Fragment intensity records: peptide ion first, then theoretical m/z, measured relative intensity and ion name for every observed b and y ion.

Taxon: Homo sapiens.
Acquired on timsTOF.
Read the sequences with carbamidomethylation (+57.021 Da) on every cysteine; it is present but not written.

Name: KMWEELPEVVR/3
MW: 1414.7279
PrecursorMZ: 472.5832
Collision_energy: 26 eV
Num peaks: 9
300.179 487 y5++
373.256 474 y3
502.298 346 y4
575.265 259 b4
599.351 999 y5
704.307 420 b5
712.435 147 y6
817.391 199 b6
1043.487 118 b8

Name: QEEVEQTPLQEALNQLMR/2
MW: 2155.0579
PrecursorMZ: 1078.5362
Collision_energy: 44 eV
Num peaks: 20
258.108 785 b2
306.159 571 y2
387.151 476 b3
419.243 999 y3
486.219 380 b4
547.302 595 y4
615.262 896 b5
661.345 444 y5
743.321 642 b6
774.429 611 y6
844.368 285 b7
845.466 444 y7
974.509 214 y8
1054.505 539 b9
1102.567 365 y9
1182.564 436 b10
1311.606 595 b11
1312.704 452 y11
1413.752 975 y12
1670.853 214 y14

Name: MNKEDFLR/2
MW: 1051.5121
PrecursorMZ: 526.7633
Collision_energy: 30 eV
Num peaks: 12
246.091 116 b2
288.203 355 y2
374.186 262 b3
435.271 999 y3
503.228 455 b4
550.298 548 y4
618.255 297 b5
679.341 378 y5
765.324 220 b6
807.436 864 y6
878.408 158 b7
921.479 370 y7